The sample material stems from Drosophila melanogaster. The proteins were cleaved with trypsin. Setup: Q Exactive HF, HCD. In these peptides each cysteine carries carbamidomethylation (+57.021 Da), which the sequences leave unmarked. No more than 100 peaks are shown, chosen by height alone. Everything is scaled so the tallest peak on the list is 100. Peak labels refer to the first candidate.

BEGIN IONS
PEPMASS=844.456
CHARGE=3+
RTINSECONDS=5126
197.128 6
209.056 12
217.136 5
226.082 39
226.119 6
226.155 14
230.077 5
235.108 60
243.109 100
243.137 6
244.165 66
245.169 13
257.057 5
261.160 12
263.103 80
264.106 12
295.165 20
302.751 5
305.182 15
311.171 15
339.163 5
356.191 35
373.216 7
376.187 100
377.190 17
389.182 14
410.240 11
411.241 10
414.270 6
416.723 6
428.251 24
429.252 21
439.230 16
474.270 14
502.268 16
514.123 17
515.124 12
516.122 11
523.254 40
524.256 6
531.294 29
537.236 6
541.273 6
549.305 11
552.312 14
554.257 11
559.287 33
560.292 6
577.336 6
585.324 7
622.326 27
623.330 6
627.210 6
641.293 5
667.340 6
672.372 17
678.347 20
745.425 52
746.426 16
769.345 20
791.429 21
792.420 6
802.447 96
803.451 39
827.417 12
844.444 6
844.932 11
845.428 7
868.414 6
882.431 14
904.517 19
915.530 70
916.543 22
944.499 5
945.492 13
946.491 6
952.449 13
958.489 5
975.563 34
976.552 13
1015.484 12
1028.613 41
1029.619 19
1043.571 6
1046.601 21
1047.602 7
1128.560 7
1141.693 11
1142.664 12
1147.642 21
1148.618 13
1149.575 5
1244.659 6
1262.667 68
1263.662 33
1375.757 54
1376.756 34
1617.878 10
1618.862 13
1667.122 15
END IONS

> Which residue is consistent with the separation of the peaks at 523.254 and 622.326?
Gap 99.072: valine (V), residue mass 99.068.

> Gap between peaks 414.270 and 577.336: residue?
The match is tyrosine (Y): gap 163.066, residue mass 163.063.

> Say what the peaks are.
226.119 int(GPA); 226.155 y2-18; 235.108 a2; 244.165 y2; 245.169 y2+i; 263.103 b2; 264.106 b2+i; 311.171 int(PVN); 356.191 int(NQL); 373.216 y7^2; 376.187 b3; 377.190 b3+i; 389.182 int(GPAY); 414.270 y4; 439.230 int(PVNQ); 502.268 int(PAYGI); 523.254 b4; 524.256 b4+i; 552.312 int(PVNQL); 577.336 y5; 622.326 b5; 623.330 b5+i; 745.425 y7; 746.426 y7+i; 802.447 y8; 803.451 y8+i; 915.530 y9; 952.449 b8; 1028.613 y10; 1029.619 y10+i; 1141.693 y11

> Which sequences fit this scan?
DFLFVSQDPVNQLLLGPAYGIPK
Assignment confidence: confident

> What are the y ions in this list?
y2, y4, y5, y7, y8, y9, y10 and y11.

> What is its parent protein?
acetyl-CoA C-acyltransferase (Mtpbeta, O77466), residues 330 to 352.

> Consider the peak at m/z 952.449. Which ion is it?
That's b8 at m/z 952.449, in other words the first 8 residues (DFLFVSQD), charge 1+.

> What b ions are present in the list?
b2, b3, b4, b5 and b8.